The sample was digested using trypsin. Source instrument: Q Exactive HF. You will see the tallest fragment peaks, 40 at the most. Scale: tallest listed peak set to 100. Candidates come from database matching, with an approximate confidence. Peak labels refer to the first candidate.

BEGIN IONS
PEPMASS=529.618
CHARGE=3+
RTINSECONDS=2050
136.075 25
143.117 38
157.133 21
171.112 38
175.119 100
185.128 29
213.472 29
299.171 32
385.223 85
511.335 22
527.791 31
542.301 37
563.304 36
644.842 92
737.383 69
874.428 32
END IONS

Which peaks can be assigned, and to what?
175.119 y1+ +R, 542.301 y5+, 385.223 y7++ +AR, 527.791 y10++ +AVD, 563.304 y11++ +A, 644.842 y12++ +Y, 737.383 y14++ +GQ, 171.112 b2+ +LG, 299.171 b3+ +Q, 143.117 a2+, 136.075 imm Y

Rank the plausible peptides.
LGQYAAVDARPAAQR, firm, 99%

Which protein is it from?
Glycosyltransferase (NMQ05_11465, A0ACD4B2E7, Microbacterium maritypicum), residues 446 to 460; it is shared, with other genes numbering 1.